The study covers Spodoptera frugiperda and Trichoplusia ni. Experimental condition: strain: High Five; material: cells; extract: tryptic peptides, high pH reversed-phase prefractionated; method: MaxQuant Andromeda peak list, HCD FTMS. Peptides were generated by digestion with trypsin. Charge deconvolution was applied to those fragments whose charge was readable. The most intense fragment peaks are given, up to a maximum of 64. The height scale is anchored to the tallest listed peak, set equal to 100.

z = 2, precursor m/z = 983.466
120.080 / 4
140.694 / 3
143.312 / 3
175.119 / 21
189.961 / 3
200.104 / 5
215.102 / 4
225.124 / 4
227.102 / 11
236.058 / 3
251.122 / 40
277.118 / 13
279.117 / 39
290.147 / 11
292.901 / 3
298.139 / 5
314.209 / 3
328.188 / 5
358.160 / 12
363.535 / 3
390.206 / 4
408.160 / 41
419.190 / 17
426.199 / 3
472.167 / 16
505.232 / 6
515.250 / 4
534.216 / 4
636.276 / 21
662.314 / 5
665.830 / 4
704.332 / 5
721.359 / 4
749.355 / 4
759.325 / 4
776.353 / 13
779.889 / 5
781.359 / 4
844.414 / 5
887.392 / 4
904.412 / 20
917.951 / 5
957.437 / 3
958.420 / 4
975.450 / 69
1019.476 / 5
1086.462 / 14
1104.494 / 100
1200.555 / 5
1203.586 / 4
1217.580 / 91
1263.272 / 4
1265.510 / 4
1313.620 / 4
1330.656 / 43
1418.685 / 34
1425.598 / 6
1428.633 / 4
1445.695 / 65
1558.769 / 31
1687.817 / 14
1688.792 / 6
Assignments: 1104.494 = y(9); 1217.580 = y(10); 975.450 = y(8); 1445.695 = y(12); 1330.656 = y(11); 408.160 = b(3); 251.122 = a(2); 279.117 = b(2); 1558.769 = y(13); 175.119 = y(1); 636.276 = b(5); 904.412 = y(7); 419.190 = y(3); 1687.817 = y(14); 277.118 = FE internal; 776.353 = y(6); 358.160 = ELD internal; 290.147 = y(2); 505.232 = FELD internal; 1200.555 = y(10)-NH3; 779.889 = y(13)++; 844.414 = y(14)++; 662.314 = y(5); 200.104 = AQ internal; 917.951 = y(15)++; 390.206 = FEL internal; 534.216 = y(4); 887.392 = y(7)-NH3; 1313.620 = y(11)-NH3; 958.420 = y(8)-NH3; 749.355 = b(6); 759.325 = y(6)-NH3; 721.359 = a(6); 665.830 = y(11)++; 120.080 = F immonium; 957.437 = y(8)-H2O
Suggested sequence: MFELDLLEAQNKDEDR
P(correct): 99%
Other possibilities: none
Elemental formula: C83H132N22O31S
Calculated monoisotopic mass: 1964.9150 Da
Precursor neutral mass: 1964.917 Da